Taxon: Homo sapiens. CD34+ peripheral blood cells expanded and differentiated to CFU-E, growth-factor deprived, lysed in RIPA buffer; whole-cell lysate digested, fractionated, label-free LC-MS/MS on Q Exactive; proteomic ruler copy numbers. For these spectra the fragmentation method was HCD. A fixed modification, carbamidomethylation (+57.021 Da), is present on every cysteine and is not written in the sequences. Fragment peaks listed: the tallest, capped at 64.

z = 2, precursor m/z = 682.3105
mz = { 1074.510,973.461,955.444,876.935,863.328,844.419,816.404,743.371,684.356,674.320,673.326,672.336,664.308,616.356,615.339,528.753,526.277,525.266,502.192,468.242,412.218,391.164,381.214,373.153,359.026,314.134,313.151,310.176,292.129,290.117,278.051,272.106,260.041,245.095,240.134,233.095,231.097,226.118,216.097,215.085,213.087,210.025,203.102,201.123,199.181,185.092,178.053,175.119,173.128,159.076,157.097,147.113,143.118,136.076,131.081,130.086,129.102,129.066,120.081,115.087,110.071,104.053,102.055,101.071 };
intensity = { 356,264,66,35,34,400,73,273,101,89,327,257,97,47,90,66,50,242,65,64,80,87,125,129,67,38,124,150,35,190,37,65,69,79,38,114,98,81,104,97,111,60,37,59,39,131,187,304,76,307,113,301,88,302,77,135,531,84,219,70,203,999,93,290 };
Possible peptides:
* TGMTETAFGSAYK, probability 0.99
Modifications: none | Calculated monoisotopic mass: 1362.6126 Da | Precursor mass error: -4.5 ppm | Share of listed intensity explained: 66% | Bond coverage: 11 of 12 | From protein: Myosin-10 (MYH10, P35580) | Residues: 632-644 | Taxon: Homo sapiens | Measured neutral mass: 1362.606 Da | Residues whose order the peaks leave open: T1-G2
Annotation:
mz,ion
147.11,y_1 +K
310.18,y_2 +Y
381.21,y_3 +A
468.24,y_4 +S
525.27,y_5 +G
672.34,y_6 +F
743.37,y_7 +A
844.42,y_8 +T
973.46,y_9 +E
1074.51,y_10 +T
159.08,b_2 +TG
290.12,b_3 +M
391.16,b_4 +T
129.10,y_1-H2O
130.09,y_1-NH3
955.44,y_9-H2O
528.75,y_10-H2O²⁺
272.11,b_3-H2O
373.15,b_4-H2O
502.19,b_5-H2O
131.08,a_2
203.10,internal TE-CO
213.09,internal TE-H2O
215.09,internal MT-H2O
216.10,internal GSA
231.10,internal TE
233.10,internal MT
292.13,internal FGS
102.06,immonium E
104.05,immonium M
120.08,immonium F
136.08,immonium Y